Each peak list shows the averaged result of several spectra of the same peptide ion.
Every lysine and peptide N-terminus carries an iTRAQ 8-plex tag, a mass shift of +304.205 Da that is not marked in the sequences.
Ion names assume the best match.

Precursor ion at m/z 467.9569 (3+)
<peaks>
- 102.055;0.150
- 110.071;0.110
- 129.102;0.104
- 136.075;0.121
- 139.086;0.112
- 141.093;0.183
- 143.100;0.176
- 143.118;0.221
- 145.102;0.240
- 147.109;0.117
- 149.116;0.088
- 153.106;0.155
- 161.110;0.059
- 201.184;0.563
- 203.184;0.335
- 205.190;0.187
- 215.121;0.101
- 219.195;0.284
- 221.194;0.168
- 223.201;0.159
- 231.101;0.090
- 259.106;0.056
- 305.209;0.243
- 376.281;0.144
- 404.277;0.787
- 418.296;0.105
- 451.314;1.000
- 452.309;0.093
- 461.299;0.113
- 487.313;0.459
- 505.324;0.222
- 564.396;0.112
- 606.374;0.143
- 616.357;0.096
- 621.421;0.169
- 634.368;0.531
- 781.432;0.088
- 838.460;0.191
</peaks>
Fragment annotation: 451.314 is y1 +K, 564.396 is y2 +L, 621.421 is y3 +G, 404.277 is b1 +V, 505.324 is b2 +T, 634.368 is b3 +E, 781.432 is b4 +F, 838.460 is b5 +G, 487.313 is b2-H2O, 616.357 is b3-H2O, 376.281 is a1, 606.374 is a3, 102.055 is imm E, 305.209 is intact tag, 452.309 is y1 isotope
Call: VTEFGLK (99%)
Chemical formula: C51[13C]14H108N14[15N]2O17
Theoretical neutral mass: 1400.8489 Da
Bond coverage: 6 of 6
Stretches of unproven order: none

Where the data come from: Organism of origin: Arabidopsis thaliana. Ion dissociation was performed by HCD.